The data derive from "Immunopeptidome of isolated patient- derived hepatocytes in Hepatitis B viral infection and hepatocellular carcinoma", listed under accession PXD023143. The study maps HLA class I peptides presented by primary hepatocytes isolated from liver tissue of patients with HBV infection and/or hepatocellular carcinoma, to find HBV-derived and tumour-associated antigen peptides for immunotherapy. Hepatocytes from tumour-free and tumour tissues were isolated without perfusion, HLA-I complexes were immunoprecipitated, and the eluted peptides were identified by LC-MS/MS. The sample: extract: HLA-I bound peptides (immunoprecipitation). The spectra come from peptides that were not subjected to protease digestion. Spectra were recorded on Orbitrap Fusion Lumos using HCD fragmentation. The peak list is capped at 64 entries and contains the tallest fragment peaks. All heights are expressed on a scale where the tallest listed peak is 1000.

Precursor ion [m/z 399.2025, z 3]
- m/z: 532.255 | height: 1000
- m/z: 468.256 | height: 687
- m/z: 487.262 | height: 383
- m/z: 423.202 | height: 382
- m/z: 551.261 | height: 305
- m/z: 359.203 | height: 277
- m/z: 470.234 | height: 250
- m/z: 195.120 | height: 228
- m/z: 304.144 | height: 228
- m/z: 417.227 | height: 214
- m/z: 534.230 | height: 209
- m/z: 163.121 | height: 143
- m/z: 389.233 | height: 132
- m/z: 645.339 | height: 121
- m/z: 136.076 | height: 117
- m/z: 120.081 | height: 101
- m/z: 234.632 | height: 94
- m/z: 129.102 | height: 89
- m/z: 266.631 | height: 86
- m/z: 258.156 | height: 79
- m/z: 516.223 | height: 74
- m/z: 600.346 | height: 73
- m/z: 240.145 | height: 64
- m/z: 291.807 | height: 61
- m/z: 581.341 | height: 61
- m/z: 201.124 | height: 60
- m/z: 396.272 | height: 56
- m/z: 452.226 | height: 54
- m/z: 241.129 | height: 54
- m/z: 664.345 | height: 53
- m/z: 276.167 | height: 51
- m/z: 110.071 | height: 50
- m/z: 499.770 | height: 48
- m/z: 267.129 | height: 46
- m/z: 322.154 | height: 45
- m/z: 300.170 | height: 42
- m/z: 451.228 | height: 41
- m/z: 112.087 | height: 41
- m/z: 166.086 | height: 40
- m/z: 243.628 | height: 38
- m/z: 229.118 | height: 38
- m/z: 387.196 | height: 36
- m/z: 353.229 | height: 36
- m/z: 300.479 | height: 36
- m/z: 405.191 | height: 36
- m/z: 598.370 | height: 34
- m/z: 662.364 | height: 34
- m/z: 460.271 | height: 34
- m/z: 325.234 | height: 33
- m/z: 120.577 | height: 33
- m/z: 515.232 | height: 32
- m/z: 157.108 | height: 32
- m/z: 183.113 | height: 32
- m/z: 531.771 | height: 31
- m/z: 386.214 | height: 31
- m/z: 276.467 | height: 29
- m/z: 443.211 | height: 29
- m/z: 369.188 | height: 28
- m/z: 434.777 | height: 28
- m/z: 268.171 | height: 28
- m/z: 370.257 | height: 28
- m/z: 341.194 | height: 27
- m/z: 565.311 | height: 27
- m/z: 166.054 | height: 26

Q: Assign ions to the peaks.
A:
ion	m/z
y(4)	532.255
y(4)^2+	266.631
y(5) +I	645.339
y(6)^2+ +Q	387.196
b(3) +KM[Oxidation]F	423.202
b(4) +Q	551.261
b(5) +I	664.345
b(7)^2+ +QF	470.234
y(4)-NH3	515.232
y(7)-NH3^2+	452.226
b(3)-CH4SO	359.203
b(3)-H2O	405.191
b(4)-CH4SO	487.262
b(4)-NH3	534.230
b(4)-H2O^2+	267.129
b(5)-CH4SO	600.346
immonium H	110.071
immonium F	120.081

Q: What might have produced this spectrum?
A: KM[Oxidation]FQIQFHT (prob. 0.95)